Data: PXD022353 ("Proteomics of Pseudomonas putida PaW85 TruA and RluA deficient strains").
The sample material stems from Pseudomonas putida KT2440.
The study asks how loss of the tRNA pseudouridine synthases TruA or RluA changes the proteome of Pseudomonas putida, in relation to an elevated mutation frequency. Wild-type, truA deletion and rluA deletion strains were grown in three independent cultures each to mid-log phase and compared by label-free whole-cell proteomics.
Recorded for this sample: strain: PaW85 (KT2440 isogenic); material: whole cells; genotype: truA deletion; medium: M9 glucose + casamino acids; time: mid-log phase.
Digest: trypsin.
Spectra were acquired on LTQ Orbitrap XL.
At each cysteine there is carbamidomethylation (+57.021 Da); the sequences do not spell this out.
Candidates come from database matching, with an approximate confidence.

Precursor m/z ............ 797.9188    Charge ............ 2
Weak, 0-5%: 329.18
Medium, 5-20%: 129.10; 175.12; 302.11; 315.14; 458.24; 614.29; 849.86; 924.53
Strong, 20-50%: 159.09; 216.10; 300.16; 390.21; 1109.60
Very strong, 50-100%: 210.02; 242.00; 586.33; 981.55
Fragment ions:
981.55  y(9)
586.33  y(5)
159.09  imm. W
390.21  y(3)
216.10  internal-SQ
300.16  b(3)
1109.60  y(10)
315.14  internal-WQ
175.12  y(1)
302.11  internal-DW
614.29  b(5)
924.53  y(8)
Putative peptide: LADWQGQPLPVSQR, probability 99%
Modified residues: none | Elemental formula: C71H111N21O21 | Error: -2.1 ppm | Explained intensity: 70% | Source protein: Molybdopterin molybdenumtransferase (moeA, Q88L14) | Protein positions: 73-86 | Organism: Pseudomonas putida